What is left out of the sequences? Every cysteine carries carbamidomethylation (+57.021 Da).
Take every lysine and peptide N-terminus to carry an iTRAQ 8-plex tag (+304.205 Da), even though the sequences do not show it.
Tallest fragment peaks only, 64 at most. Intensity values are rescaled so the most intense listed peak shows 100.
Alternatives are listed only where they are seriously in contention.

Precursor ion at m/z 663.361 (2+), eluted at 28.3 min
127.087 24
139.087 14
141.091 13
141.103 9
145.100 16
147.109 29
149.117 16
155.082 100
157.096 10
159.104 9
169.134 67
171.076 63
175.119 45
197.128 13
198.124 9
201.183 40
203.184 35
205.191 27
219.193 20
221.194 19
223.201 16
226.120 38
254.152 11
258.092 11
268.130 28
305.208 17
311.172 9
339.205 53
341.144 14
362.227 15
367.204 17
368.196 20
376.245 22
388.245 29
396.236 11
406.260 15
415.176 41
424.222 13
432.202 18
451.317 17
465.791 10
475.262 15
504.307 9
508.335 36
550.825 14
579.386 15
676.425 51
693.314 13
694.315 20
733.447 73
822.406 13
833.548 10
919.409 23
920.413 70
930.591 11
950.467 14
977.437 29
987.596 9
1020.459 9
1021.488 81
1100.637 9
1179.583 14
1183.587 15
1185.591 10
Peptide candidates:
- AQFAEATQR: 0.90
Modified residues: only the fixed ones | Chemical formula: C50[13C]7H92N17[15N]O18 | Theoretical neutral mass: 1324.7042 Da | Share of listed intensity explained: 8% | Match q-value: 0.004
Peak assignments: 175.119 y1; 376.245 b1; 475.262 y4; 950.467 y8; 822.406 y7; 504.307 b2

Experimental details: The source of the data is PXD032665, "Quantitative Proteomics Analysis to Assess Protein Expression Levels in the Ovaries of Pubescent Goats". Species sampled: Capra hircus. The sample: strain: Anhui white goat; material: ovary; itraq mix: prepubertal and pubertal ovaries. The protein sample was treated with trypsin for digestion. Mass spectrometer used: Q Exactive HF.